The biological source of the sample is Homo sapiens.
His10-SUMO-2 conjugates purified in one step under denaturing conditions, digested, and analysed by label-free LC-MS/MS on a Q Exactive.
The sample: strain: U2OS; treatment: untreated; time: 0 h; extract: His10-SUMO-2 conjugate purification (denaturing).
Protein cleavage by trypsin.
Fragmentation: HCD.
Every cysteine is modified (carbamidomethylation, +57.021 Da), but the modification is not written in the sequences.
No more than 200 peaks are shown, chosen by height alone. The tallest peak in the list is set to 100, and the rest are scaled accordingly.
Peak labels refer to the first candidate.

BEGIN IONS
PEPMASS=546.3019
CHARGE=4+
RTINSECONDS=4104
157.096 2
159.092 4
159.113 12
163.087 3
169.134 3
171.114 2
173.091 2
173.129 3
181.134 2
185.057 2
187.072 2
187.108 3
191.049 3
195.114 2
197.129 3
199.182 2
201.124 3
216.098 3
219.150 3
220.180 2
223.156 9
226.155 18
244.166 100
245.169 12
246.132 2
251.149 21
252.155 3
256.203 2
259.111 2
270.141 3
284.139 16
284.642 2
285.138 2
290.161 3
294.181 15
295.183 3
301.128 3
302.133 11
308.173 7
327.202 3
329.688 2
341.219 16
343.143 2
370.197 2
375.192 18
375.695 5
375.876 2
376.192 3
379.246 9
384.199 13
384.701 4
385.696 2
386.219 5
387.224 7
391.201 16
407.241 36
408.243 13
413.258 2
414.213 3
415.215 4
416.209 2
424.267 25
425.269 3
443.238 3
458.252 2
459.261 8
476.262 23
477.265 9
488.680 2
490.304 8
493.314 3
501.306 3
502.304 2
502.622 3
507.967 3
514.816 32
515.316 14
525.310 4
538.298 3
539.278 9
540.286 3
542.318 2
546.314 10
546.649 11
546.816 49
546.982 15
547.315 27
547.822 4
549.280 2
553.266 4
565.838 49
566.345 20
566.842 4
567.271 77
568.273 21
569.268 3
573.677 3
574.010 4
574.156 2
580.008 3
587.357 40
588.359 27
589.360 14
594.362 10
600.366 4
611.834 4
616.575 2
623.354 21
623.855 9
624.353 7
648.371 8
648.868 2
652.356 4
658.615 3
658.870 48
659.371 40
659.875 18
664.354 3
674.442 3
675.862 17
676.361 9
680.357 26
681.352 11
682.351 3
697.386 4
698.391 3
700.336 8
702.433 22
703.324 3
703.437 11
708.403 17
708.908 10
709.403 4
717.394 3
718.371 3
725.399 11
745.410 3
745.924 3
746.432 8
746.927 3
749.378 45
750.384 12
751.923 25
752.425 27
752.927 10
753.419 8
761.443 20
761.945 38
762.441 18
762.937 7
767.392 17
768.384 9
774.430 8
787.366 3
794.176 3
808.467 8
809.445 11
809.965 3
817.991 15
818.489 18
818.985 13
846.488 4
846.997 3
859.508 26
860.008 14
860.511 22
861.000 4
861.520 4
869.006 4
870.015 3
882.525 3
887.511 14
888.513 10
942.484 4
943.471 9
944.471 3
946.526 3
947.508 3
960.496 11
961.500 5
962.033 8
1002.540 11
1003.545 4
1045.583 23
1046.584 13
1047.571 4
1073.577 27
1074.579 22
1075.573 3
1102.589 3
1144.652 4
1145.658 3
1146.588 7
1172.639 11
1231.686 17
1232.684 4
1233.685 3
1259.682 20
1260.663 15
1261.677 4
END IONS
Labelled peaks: 244.166 (y2), 501.306 (y5), 600.366 (y6), 565.838 (y10 2+), 623.354 (y11 2+), 658.870 (y12 2+), 708.403 (y13 2+), 751.923 (y14 2+), 808.467 (y15 2+), 251.149 (b2), 308.173 (b3), 407.241 (b4), 567.271 (b5), 284.139 (b5 2+), 680.357 (b6), 767.392 (b7), 384.199 (b7 2+), 718.371 (b13 2+), 226.155 (y2-H2O), 290.161 (b3-H2O), 749.378 (b7-H2O), 375.192 (b7-H2O 2+), 223.156 (a2), 379.246 (a4), 539.278 (a5), 652.356 (a6), 157.096 (internal GV), 159.113 (internal SV-CO), 171.114 (internal IG), 173.129 (internal IS-CO), 187.072 (internal AN[+0.9840]), 187.108 (internal SV), 201.124 (internal IS), 391.201 (internal FVGS), 245.169 (y2 13C), 252.155 (b2 13C), 284.642 (b5 2+ 13C), 375.695 (b7-H2O 2+ 13C), 384.701 (b7 2+ 13C), 408.243 (b4 13C), 540.286 (a5 13C), 566.345 (y10 2+ 13C), 566.842 (y10 2+ 13C2), 568.273 (b5 13C), 623.855 (y11 2+ 13C), 624.353 (y11 2+ 13C2), 659.371 (y12 2+ 13C), 659.875 (y12 2+ 13C2), 708.908 (y13 2+ 13C), 750.384 (b7-H2O 13C), 752.425 (y14 2+ 13C), 752.927 (y14 2+ 13C2)
Candidate sequences:
* HIGVCISVAN[+0.9840]NRLFVGSIPK (50%)
* HLGVCISVAN[+0.9840]NRLFVGSIPK (50%)
Mass alone cannot separate the I and L versions.
Precursor neutral mass: 2181.178 Da